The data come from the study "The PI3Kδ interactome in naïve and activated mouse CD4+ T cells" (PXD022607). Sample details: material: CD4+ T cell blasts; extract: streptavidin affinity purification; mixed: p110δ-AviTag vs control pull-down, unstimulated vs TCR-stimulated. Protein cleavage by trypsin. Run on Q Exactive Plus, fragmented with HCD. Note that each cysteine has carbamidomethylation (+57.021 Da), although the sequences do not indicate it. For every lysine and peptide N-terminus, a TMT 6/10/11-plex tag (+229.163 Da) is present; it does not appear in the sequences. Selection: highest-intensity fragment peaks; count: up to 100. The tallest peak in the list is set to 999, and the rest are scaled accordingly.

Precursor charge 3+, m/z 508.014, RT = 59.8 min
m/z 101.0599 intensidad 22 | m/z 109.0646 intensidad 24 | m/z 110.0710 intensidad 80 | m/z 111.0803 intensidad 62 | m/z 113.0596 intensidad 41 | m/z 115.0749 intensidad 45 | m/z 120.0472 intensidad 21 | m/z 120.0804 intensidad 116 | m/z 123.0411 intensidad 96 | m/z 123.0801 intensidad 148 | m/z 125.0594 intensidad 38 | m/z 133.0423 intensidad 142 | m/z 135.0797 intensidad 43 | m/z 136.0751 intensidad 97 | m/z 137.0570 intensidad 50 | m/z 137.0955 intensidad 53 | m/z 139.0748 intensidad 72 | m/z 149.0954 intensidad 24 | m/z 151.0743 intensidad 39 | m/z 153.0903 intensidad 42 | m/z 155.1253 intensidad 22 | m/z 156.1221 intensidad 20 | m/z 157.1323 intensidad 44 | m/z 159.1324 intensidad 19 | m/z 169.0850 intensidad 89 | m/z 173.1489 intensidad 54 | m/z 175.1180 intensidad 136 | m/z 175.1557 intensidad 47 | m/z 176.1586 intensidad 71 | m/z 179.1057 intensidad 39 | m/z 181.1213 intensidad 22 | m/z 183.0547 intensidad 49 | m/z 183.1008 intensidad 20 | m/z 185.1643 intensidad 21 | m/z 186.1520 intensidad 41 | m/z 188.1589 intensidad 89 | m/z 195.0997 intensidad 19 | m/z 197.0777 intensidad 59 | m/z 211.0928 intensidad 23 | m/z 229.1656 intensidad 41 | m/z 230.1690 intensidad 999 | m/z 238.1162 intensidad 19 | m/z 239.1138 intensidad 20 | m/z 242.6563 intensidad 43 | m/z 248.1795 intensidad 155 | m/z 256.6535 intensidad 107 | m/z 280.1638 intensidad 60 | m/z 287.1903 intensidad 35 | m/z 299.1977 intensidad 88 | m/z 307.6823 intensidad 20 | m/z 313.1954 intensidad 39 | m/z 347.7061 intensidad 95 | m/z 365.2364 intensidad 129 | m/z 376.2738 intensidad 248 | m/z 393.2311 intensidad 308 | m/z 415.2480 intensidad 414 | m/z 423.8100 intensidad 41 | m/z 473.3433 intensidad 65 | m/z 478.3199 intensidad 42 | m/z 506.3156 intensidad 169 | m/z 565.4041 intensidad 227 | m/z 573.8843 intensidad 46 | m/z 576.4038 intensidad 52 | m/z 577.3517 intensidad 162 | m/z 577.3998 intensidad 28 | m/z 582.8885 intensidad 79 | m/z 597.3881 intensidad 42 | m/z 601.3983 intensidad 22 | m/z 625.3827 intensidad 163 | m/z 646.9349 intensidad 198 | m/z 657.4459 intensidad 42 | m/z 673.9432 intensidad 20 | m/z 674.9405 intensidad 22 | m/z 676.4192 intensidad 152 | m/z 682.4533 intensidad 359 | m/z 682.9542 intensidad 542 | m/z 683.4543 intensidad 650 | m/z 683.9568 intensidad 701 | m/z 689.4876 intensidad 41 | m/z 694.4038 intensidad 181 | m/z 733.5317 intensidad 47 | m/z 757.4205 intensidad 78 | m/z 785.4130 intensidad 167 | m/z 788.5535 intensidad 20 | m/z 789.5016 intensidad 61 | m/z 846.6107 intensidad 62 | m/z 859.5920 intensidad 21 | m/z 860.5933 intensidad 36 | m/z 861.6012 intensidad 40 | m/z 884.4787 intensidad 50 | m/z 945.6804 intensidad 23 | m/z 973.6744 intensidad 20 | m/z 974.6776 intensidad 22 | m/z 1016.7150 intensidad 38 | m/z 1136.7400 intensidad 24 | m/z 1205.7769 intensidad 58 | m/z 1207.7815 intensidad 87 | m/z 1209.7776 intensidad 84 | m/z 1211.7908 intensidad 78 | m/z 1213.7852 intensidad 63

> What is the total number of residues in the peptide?
Residues: 7.

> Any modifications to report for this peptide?
No, there is none to report.

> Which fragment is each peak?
[(376.2738, "y1 +K"), (733.5317, "y2 +K"), (846.6107, "y3 +L"), (423.8100, "y3++"), (945.6804, "y4 +V"), (473.3433, "y4++"), (1016.7150, "y5 +A"), (565.4041, "y6++ +I"), (393.2311, "b1 +Y"), (506.3156, "b2 +I"), (577.3517, "b3 +A"), (676.4192, "b4 +V"), (789.5016, "b5 +L"), (573.8843, "b6++ +K"), (365.2364, "a1"), (478.3199, "a2"), (136.0751, "immonium Y"), (230.1690, "intact tag")]

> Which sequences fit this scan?
YIAVLKK
Certainty: 0.99

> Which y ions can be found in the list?
y1, y2, y3, y4, y5 and y6.